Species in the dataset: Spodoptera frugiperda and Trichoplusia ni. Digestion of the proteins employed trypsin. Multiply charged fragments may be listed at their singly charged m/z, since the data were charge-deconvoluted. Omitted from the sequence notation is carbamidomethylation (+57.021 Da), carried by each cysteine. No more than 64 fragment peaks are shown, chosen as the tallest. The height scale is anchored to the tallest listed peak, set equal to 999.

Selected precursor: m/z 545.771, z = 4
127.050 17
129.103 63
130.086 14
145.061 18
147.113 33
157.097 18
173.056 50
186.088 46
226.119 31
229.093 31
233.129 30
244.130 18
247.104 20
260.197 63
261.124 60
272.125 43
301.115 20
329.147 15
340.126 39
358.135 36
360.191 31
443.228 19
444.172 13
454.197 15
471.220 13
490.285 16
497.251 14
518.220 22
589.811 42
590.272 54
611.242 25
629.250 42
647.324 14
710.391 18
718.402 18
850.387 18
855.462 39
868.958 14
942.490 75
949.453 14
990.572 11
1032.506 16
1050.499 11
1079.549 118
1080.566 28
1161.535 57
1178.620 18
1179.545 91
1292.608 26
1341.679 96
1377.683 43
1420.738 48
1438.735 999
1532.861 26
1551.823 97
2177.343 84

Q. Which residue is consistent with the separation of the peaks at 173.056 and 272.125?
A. The distance between the peaks is 99.069, which fits the residue mass of valine (V), 99.068.

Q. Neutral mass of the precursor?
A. 2179.055 Da, the result of (m/z minus 1.00728) times 4.

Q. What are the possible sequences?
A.
1. DGVGDGQIPYVHSHEVTEIK: 0.99

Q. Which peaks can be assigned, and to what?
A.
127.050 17 ?
129.103 63 y1-H2O
130.086 14 y1-NH3
145.061 18 a2
147.113 33 y1
157.097 18 internal-GV
173.056 50 b2
186.088 46 internal-GQ
226.119 31 ?
229.093 31 ?
233.129 30 internal-PY-CO
244.130 18 a3
247.104 20 ?
260.197 63 y2
261.124 60 internal-PY
272.125 43 b3
301.115 20 internal-DGQ
329.147 15 b4
340.126 39 ?
358.135 36 internal-GDGQ
360.191 31 internal-PYV
443.228 19 ?
444.172 13 b5
454.197 15 ?
471.220 13 ?
490.285 16 y4
497.251 14 internal-PYVH
518.220 22 ?
589.811 42 y10(2+)
590.272 54 ?
611.242 25 b7-H2O
629.250 42 b7
647.324 14 ?
710.391 18 ?
718.402 18 y6
850.387 18 ?
855.462 39 y7
868.958 14 y15(2+)
942.490 75 y8
949.453 14 ?
990.572 11 ?
1032.506 16 ?
1050.499 11 ?
1079.549 118 y9
1080.566 28 ?
1161.535 57 ?
1178.620 18 y10
1179.545 91 ?
1292.608 26 ?
1341.679 96 y11
1377.683 43 ?
1420.738 48 y12-H2O
1438.735 999 y12
1532.861 26 ?
1551.823 97 y13
2177.343 84 ?

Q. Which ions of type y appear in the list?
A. y1, y2, y4, y6, y7, y8, y9, y10, y11, y12, y13 and y15.

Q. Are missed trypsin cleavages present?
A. No site was missed.

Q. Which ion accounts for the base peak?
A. The ion y12 accounts for m/z 1438.735: the last 12 residues (PYVHSHEVTEIK), charge 1+.

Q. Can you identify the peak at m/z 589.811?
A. The ion at m/z 589.811 is y10(2+), corresponding to the last 10 residues (VHSHEVTEIK), charge 2+.